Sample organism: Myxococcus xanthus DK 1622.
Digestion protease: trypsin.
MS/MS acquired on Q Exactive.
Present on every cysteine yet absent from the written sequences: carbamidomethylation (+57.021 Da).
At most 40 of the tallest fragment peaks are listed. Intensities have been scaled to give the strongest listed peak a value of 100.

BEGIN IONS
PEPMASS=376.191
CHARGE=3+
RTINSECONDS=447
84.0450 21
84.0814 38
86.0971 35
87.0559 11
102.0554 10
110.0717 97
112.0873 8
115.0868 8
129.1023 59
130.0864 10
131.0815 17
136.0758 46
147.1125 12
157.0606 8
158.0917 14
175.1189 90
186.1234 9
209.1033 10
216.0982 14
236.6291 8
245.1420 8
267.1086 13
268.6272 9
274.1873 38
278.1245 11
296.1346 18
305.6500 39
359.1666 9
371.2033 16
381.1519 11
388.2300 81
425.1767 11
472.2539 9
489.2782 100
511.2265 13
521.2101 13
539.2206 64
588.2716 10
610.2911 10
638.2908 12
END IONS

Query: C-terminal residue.
Arginine, symbol R.

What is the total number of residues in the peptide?
11 residues long.

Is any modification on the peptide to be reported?
None.

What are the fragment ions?
84.0450 imm. E-H2O | 87.0559 imm. N | 102.0554 imm. E | 110.0717 imm. H | 112.0873 imm. R-NH3 | 131.0815 a2 | 158.0917 y1-NH3 | 175.1189 y1 | 209.1033 internal AH | 216.0982 internal TN | 236.6291 y4-NH3(2+) | 245.1420 y4(2+) | 267.1086 internal HE | 274.1873 y2 | 278.1245 b3-H2O | 296.1346 b3 | 371.2033 y3-NH3 | 381.1519 internal HEGG | 388.2300 y3 | 425.1767 b4 | 472.2539 y4-NH3 | 489.2782 y4 | 511.2265 a6 | 521.2101 b6-H2O | 539.2206 b6 | 610.2911 a7 | 638.2908 b7

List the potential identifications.
SAHEGGVTNVR [99%]

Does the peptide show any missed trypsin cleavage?
No missed sites.

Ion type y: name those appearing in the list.
y1, y2, y3 and y4.

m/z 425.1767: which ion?
The ion observed at m/z 425.1767 is b4. It represents the first 4 residues (SAHE), charge 1+.

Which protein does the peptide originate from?
23S rRNA (Uracil-5-)-methyltransferase RumA (rumA, Q1D5V4), residues 325 to 335.